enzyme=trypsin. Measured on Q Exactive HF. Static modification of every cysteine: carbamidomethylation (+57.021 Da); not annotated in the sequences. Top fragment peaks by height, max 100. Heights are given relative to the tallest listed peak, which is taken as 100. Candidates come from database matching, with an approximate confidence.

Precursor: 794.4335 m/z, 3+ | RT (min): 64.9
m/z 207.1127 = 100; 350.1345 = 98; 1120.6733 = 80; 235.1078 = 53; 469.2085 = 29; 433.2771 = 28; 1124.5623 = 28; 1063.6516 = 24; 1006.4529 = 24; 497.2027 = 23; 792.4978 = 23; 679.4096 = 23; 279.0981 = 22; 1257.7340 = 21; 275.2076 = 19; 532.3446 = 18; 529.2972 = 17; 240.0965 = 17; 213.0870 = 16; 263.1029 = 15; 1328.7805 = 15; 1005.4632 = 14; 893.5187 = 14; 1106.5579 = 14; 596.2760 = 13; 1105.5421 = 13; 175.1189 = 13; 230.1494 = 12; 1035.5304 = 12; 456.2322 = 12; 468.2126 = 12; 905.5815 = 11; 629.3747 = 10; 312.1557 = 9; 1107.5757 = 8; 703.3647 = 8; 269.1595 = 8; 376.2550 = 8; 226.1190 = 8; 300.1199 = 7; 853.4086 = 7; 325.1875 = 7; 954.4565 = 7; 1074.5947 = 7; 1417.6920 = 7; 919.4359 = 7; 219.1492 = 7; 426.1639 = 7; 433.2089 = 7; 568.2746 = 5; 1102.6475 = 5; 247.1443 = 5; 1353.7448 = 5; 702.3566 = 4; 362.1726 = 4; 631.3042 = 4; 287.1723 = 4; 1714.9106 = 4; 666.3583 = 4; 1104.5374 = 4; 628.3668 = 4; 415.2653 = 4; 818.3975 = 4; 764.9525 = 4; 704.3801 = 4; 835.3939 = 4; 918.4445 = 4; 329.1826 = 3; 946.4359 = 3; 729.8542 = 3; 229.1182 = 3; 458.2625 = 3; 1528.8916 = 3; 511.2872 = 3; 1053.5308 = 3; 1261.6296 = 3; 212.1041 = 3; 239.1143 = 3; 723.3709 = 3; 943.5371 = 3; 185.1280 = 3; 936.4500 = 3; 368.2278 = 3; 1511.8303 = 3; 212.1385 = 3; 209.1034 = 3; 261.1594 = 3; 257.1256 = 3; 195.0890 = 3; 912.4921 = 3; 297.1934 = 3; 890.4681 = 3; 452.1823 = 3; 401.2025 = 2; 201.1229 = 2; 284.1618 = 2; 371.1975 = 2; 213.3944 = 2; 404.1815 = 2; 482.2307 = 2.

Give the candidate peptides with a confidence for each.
{"AYDFVKETVAHGGTILFVGTKK": 0.99}

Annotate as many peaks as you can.
| m/z | ion |
|---|---|
| 275.2076 | y2 |
| 376.2550 | y3 |
| 433.2771 | y4 |
| 532.3446 | y5 |
| 679.4096 | y6 |
| 792.4978 | y7 |
| 905.5815 | y8 |
| 1063.6516 | y10 |
| 1120.6733 | y11 |
| 1257.7340 | y12 |
| 629.3747 | y12++ |
| 1328.7805 | y13 |
| 1528.8916 | y15 |
| 764.9525 | y15++ |
| 893.5187 | y17++ |
| 235.1078 | b2 |
| 350.1345 | b3 |
| 497.2027 | b4 |
| 596.2760 | b5 |
| 853.4086 | b7 |
| 954.4565 | b8 |
| 1053.5308 | b9 |
| 1124.5623 | b10 |
| 1261.6296 | b11 |
| 415.2653 | y4-H2O |
| 835.3939 | b7-H2O |
| 936.4500 | b8-H2O |
| 1106.5579 | b10-H2O |
| 729.8542 | b14-H2O++ |
| 207.1127 | a2 |
| 469.2085 | a4 |
| 568.2746 | a5 |
| 195.0890 | internal-HG |
| 201.1229 | internal-TV |
| 209.1034 | internal-AH |
| 212.1385 | internal-TK-H2O |
| 219.1492 | internal-FV-CO |
| 230.1494 | internal-TK |
| 247.1443 | internal-FV |
| 261.1594 | internal-LF |
| 263.1029 | internal-DF |
| 269.1595 | internal-GTK-H2O |
| 279.0981 | internal-YD |
| 287.1723 | internal-GTK |
| 329.1826 | internal-GGTI |
| 362.1726 | internal-DFV |
| 401.2025 | internal-ETVA |
| 426.1639 | internal-YDF |
| 458.2625 | internal-VKET |

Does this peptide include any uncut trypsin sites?
The chain stayed uncut after K6 and K21, which makes 2.

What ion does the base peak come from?
m/z 207.1127 represents a2, namely the first 2 residues (AY), charge 1+, minus CO.

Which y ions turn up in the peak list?
y2, y3, y4, y5, y6, y7, y8, y10, y11, y12, y13, y15 and y17.